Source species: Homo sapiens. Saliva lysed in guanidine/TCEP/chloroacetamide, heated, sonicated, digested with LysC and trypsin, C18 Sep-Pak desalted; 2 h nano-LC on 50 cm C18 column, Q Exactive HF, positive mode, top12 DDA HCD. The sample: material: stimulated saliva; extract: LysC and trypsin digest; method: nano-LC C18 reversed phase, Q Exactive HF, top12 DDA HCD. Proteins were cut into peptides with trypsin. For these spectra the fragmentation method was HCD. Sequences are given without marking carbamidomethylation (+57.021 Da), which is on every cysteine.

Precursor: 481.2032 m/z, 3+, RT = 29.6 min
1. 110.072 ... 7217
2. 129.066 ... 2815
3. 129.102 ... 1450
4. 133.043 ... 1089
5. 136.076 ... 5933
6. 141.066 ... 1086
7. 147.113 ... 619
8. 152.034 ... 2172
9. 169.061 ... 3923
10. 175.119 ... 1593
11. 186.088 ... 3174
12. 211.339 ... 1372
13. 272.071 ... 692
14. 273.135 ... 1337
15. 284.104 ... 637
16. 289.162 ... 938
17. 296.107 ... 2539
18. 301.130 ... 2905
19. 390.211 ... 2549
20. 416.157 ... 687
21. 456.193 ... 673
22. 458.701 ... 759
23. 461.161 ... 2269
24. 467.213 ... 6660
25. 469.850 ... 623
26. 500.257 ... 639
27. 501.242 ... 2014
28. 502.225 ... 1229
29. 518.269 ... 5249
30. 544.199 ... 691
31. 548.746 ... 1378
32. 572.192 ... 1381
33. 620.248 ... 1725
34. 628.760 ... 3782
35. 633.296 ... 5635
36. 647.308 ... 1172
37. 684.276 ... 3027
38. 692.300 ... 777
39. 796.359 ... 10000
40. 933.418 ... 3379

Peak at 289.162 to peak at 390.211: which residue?
The two peaks differ by 101.049; this matches threonine (T), residue mass 101.048.

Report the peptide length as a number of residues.
Peptide length = 11 residues.

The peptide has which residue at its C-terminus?
Arginine, written R.

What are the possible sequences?
GQCYHYDQTNR [0.99]

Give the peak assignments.
- 110.072: immonium H
- 133.043: immonium C(cam)
- 136.076: immonium Y
- 169.061: b2-NH3
- 175.119: y1
- 186.088: b2
- 273.135: int(YH-CO)
- 289.162: y2
- 301.130: int(YH)
- 390.211: y3
- 416.157: int(HYD)
- 458.701: y7-NH3^2
- 461.161: int(CYH)
- 467.213: y7^2
- 500.257: y4-H2O
- 501.242: y4-NH3
- 518.269: y4
- 548.746: y8^2
- 620.248: y9-NH3^2
- 628.760: y9^2
- 633.296: y5
- 684.276: y10-NH3^2
- 796.359: y6
- 933.418: y7

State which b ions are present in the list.
b2.